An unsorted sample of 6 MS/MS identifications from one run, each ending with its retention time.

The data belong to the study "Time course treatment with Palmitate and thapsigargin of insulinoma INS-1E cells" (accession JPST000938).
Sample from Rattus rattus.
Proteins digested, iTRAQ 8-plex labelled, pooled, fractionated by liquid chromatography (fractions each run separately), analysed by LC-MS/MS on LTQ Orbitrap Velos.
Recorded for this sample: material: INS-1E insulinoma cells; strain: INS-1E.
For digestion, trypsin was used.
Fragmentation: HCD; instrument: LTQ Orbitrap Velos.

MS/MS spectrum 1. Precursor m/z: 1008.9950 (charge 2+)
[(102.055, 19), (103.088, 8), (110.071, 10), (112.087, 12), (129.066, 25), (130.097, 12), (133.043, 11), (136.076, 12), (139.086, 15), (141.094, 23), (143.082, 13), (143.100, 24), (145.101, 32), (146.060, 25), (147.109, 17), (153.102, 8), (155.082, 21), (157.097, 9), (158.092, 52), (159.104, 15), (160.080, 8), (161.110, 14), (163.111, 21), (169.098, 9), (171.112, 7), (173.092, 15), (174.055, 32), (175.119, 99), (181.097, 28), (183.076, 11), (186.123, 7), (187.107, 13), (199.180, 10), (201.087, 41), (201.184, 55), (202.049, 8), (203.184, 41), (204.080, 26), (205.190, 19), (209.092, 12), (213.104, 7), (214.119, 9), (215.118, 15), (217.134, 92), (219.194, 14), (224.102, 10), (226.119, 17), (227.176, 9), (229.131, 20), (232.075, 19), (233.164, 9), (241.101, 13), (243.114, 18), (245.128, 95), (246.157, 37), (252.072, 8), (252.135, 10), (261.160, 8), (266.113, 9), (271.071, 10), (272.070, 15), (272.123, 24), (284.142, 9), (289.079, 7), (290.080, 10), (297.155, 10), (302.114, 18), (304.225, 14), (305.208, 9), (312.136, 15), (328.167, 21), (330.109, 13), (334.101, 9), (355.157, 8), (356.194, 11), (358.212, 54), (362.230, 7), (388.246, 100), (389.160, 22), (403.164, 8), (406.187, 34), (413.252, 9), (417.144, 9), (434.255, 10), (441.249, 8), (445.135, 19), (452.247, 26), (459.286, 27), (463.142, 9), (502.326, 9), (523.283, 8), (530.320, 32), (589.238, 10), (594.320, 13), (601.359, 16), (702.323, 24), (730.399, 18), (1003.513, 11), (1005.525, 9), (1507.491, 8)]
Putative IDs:
1. (+304.21)-M(+15.99)AAAEAM(+15.99)PFLLEC(+57.02)AR [near certain, 99%]
Ion assignments:
- E immonium, 102.055
- R-NH3 immonium, 112.087
- C(cam) immonium, 133.043
- y1-NH3+, 158.092
- y1+, 175.119
- y2-NH3+, 229.131
- y2+, 246.157
- whole tag, 305.208
- y3-NH3+, 389.160
- y3+, 406.187
- b1+, 452.247
- b2-CH4SO+, 459.286
- b2+, 523.283
- b3-CH4SO+, 530.320
- b3+, 594.320
- b4-CH4SO+, 601.359
- b5-CH4SO+, 730.399
- y8+, 1005.525
Elution time: 49.1 minutes

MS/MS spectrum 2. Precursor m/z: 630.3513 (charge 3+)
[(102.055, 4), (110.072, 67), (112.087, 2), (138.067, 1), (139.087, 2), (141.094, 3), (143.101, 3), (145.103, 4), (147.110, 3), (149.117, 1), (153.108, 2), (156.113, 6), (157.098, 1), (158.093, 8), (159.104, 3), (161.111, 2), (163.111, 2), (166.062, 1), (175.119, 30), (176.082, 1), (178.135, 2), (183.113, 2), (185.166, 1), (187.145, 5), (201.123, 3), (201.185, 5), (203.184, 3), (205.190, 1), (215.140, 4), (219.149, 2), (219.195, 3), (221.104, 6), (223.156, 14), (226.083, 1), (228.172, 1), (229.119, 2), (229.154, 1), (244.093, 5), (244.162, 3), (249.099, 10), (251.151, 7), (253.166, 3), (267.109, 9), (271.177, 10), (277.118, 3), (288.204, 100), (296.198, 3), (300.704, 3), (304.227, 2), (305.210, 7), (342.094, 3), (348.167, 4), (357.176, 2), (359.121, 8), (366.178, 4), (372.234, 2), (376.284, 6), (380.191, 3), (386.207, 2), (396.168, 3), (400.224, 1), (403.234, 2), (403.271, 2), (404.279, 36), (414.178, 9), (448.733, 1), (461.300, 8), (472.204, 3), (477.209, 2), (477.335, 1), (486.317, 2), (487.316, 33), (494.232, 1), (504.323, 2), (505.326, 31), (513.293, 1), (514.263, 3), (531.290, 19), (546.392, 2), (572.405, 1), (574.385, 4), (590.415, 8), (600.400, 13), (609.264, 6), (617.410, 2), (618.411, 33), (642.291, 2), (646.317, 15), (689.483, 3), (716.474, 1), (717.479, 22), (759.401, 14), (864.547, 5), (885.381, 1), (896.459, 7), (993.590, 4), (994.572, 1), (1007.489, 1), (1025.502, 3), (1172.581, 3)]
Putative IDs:
1. (+304.21)-VTLVFEHIDQDLR [near certain, 99%]
Ion assignments:
- E immonium, 102.055
- H immonium, 110.072
- R-NH3 immonium, 112.087
- y1-NH3+, 158.093
- y1+, 175.119
- internal-TL-CO, 187.145
- internal-ID-CO, 201.123
- internal-TL, 215.140
- internal-HI-CO, 223.156
- internal-ID, 229.119
- internal-DQ, 244.093
- internal-EH-H2O, 249.099
- internal-HI, 251.151
- internal-EH, 267.109
- y2-NH3+, 271.177
- internal-FE, 277.118
- y2+, 288.204
- whole tag, 305.210
- internal-IDQ, 357.176
- internal-DQD, 359.121
- internal-HID, 366.178
- a1+, 376.284
- internal-EHI, 380.191
- y3-NH3+, 386.207
- internal-FEH-H2O, 396.168
- y3+, 403.234
- b1+, 404.279
- internal-FEH, 414.178
- y7++, 448.733
- internal-IDQD, 472.204
- a2+, 477.335
- b2-H2O+, 487.316
- internal-HIDQ, 494.232
- b2+, 505.326
- y4-NH3+, 514.263
- y4+, 531.290
- a3+, 590.415
- b3-H2O+, 600.400
- b3+, 618.411
- y5+, 646.317
- a4+, 689.483
- b4+, 717.479
- y6+, 759.401
- b5+, 864.547
- y7+, 896.459
- b6+, 993.590
- y8-H2O+, 1007.489
- y8+, 1025.502
- y9+, 1172.581
Elution time: 59.9 minutes

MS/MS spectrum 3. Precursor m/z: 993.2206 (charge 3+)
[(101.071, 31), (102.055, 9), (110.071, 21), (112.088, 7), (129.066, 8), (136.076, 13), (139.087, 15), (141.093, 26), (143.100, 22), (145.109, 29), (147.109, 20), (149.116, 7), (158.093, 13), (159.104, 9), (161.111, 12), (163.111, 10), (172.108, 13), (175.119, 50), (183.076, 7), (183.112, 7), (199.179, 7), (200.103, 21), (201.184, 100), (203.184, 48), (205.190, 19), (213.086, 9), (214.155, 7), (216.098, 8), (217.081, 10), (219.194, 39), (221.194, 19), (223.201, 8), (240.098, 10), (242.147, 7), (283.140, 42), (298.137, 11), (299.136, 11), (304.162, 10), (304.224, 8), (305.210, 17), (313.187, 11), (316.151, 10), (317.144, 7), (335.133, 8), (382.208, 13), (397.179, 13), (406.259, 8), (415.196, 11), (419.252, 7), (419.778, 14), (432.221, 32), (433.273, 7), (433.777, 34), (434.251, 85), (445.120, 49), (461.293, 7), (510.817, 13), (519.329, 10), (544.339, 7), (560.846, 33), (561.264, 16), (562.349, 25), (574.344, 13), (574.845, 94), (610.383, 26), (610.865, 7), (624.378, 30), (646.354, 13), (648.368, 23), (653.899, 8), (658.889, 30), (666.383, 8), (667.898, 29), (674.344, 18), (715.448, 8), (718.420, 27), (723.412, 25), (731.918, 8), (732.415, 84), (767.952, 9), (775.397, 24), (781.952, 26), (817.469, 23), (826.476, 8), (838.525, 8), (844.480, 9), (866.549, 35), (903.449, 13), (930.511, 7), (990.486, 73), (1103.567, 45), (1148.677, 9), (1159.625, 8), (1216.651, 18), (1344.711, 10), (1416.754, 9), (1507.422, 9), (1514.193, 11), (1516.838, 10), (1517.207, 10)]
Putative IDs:
1. (+304.21)-EK(+304.21)PGQVSEVAQLISQTLEQER [near certain, 99%]
Ion assignments:
- Q immonium, 101.071
- E immonium, 102.055
- R-NH3 immonium, 112.088
- y1-NH3+, 158.093
- internal-AQ-CO, 172.108
- y1+, 175.119
- internal-AQ, 200.103
- internal-QL-CO, 214.155
- internal-SQ, 216.098
- internal-SE, 217.081
- internal-QL, 242.147
- internal-PGQ, 283.140
- internal-VSE-H2O, 298.137
- internal-SQT-H2O, 299.136
- y2+, 304.162
- whole tag, 305.210
- internal-AQL, 313.187
- internal-VSE, 316.151
- internal-SQT, 317.144
- internal-PGQV, 382.208
- a1+, 406.259
- y3-NH3+, 415.196
- y3+, 432.221
- b2++, 433.777
- b1+, 434.251
- b4++, 510.817
- y4+, 561.264
- b5++, 574.845
- b6++, 624.378
- b7-H2O++, 658.889
- b7++, 667.898
- y5+, 674.344
- internal-K(+304.21)PGQ, 715.448
- b8-H2O++, 723.412
- b8++, 732.415
- y6+, 775.397
- b9++, 781.952
- b10++, 817.469
- b2+, 866.549
- y7+, 903.449
- y8+, 990.486
- y9+, 1103.567
- b5+, 1148.677
- y10+, 1216.651
- y11+, 1344.711
Elution time: 60.4 minutes

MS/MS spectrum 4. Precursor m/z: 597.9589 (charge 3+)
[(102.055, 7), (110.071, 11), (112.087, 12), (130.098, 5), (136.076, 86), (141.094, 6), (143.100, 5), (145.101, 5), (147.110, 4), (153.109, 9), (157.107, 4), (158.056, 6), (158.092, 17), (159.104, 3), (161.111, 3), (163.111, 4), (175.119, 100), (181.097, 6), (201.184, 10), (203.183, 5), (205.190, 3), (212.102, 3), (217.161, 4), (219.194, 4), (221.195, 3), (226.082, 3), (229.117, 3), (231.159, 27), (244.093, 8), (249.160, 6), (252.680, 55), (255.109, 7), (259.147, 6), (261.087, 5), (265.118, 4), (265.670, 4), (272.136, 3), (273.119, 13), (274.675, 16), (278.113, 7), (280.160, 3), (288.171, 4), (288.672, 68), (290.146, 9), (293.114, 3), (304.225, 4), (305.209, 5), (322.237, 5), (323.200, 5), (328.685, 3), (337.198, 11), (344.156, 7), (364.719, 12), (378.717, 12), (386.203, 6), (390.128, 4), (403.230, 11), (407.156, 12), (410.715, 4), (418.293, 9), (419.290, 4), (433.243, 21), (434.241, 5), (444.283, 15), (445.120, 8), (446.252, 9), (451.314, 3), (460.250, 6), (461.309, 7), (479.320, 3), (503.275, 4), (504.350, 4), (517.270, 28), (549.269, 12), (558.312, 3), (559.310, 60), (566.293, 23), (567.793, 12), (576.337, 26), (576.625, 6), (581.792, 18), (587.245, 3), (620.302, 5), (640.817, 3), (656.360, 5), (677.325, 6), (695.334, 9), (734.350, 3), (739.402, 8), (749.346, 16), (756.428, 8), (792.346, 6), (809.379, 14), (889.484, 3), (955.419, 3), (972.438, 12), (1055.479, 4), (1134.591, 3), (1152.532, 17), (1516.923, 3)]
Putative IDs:
1. (+304.21)-RDPM(+15.99)YNEYLDR [near certain, 99%]
Ion assignments:
- E immonium, 102.055
- R-NH3 immonium, 112.087
- Y immonium, 136.076
- y1-H2O+, 157.107
- y1-NH3+, 158.092
- y1+, 175.119
- internal-NE-H2O, 226.082
- internal-LD, 229.117
- b1++, 231.159
- internal-NE, 244.093
- internal-EY-CO, 265.118
- y2-H2O+, 272.136
- y2-NH3+, 273.119
- internal-YN, 278.113
- b2-NH3++, 280.160
- b2++, 288.672
- y2+, 290.146
- internal-EY, 293.114
- whole tag, 305.209
- b3-NH3++, 328.685
- b3++, 337.198
- y3-NH3+, 386.203
- y3+, 403.230
- internal-YNE, 407.156
- b4++, 410.715
- b1+, 461.309
- b6++, 549.269
- b2-NH3+, 559.310
- y4+, 566.293
- b2+, 576.337
- prec-CH4SO+++, 576.625
- b3-NH3+, 656.360
- y5-H2O+, 677.325
- y5+, 695.334
- b4-CH4SO+, 756.428
- y6-NH3+, 792.346
- y6+, 809.379
- y7-NH3+, 955.419
- y7+, 972.438
- y8-CH4SO+, 1055.479
- y9-CH4SO+, 1152.532
Elution time: 31.7 minutes

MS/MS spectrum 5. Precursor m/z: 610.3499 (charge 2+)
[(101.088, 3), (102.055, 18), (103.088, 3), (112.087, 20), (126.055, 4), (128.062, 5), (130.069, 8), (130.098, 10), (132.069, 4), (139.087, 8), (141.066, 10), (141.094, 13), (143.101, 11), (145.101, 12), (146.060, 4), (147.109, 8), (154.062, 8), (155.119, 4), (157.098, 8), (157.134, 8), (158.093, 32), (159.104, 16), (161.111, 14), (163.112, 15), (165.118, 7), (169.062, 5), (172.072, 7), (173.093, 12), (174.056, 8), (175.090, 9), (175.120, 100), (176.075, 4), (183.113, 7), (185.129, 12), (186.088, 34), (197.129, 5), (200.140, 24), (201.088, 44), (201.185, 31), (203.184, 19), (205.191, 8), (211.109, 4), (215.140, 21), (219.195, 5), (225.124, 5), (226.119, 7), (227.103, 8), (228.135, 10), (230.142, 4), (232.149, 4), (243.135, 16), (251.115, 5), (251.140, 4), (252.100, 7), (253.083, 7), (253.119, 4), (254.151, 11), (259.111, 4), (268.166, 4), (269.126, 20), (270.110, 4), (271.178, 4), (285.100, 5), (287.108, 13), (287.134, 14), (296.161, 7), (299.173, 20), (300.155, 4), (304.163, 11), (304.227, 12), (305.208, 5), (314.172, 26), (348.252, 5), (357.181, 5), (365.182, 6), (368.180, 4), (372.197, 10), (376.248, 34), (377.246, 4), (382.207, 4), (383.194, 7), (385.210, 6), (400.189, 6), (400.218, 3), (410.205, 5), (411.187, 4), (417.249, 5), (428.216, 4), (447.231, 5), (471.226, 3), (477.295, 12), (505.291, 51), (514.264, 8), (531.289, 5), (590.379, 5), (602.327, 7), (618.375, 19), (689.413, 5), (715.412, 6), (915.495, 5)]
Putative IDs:
1. (+304.21)-AELANIER [near certain, 99%]
Ion assignments:
- E immonium, 102.055
- R-NH3 immonium, 112.087
- y1-NH3+, 158.093
- y1+, 175.120
- y2-NH3+, 287.134
- internal-ELA-H2O, 296.161
- internal-LAN, 299.173
- y2+, 304.163
- whole tag, 305.208
- internal-ELA, 314.172
- a1+, 348.252
- internal-NIE, 357.181
- b1+, 376.248
- b1+ 13C, 377.246
- y3-NH3+, 400.218
- y3+, 417.249
- internal-ELAN, 428.216
- a2+, 477.295
- b2+, 505.291
- y4-NH3+, 514.264
- y4+, 531.289
- a3+, 590.379
- y5+, 602.327
- b3+, 618.375
- b4+, 689.413
- y6+, 715.412
Elution time: 37.4 minutes

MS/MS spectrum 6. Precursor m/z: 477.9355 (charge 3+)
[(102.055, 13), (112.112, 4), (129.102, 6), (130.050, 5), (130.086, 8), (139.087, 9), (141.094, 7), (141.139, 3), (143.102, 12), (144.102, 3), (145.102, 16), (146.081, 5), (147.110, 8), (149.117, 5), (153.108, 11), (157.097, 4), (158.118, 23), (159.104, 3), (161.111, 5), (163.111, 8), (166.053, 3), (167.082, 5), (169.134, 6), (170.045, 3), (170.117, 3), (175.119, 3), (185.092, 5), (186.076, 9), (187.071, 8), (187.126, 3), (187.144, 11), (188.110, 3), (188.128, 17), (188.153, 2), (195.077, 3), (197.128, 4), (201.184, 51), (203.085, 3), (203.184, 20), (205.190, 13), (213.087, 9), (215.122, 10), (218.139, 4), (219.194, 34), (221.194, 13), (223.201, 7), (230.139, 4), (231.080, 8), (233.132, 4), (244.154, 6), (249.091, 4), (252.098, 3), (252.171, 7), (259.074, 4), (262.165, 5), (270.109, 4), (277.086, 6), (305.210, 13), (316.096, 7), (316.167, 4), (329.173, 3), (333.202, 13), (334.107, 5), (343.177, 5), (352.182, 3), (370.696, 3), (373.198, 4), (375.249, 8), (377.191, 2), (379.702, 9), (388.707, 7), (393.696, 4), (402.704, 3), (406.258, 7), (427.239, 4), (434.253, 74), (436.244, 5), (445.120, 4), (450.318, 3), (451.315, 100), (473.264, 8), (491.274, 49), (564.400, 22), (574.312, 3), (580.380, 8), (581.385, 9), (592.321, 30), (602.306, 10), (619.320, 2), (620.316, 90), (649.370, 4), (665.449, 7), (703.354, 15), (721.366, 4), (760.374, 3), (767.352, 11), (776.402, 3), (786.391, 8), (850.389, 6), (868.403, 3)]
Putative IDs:
1. (+304.21)-EGEM(+15.99)TLK(+304.21) [near certain, 99%]
Ion assignments:
- E immonium, 102.055
- whole tag, 305.210
- internal-GEM(+15.99)-H2O, 316.096
- internal-GEM(+15.99), 334.107
- a1+, 406.258
- b1+, 434.253
- y1+, 451.315
- b2-H2O+, 473.264
- b2+, 491.274
- y2+, 564.400
- a3+, 592.321
- b3-H2O+, 602.306
- b3+, 620.316
- y3+, 665.449
- b4-CH4SO+, 703.354
- b4+, 767.352
- b5-H2O+, 850.389
- b5+, 868.403
Elution time: 16.2 minutes